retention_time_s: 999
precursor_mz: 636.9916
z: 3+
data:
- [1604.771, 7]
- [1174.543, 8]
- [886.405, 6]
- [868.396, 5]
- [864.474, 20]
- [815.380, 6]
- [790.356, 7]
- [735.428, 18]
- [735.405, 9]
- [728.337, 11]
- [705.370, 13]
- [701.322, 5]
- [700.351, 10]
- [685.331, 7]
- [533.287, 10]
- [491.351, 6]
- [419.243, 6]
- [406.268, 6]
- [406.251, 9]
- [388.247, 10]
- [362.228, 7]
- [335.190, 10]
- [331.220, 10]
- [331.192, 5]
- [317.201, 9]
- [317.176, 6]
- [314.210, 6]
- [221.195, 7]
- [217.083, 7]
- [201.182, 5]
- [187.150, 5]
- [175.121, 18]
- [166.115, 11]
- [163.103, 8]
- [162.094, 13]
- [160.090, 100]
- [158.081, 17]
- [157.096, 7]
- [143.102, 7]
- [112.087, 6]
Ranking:
1) [iTRAQ8plex]-TLTDEVNSPDSDRR - 0.90
Precursor error: +2.0 ppm
Matched intensity: 30%
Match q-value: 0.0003
Taxon: Mus musculus
Annotation: 112.087 is R-NH3 immonium, 166.115 is y2 2+, 175.121 is y1, 331.220 is y2, 406.268 is b1, 491.351 is a2, 533.287 is y4, 728.337 is y6-NH3, 735.428 is b4, 815.380 is y7-NH3, 864.474 is b5, 1174.543 is y10

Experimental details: Species of origin: Mus musculus. Recorded for this sample: material: cultured fibroblast cells; time: 24 h treatment; medium: DMEM with 10% fetal bovine serum; mixed in run: normal NIH-3T3 and Ras-transformed NIH-3T3 cells treated with vehicle (DMSO), geldanamycin, PU-H71 or pochoxime A. The sample was digested using trypsin. Spectra were acquired on TripleTOF 5600.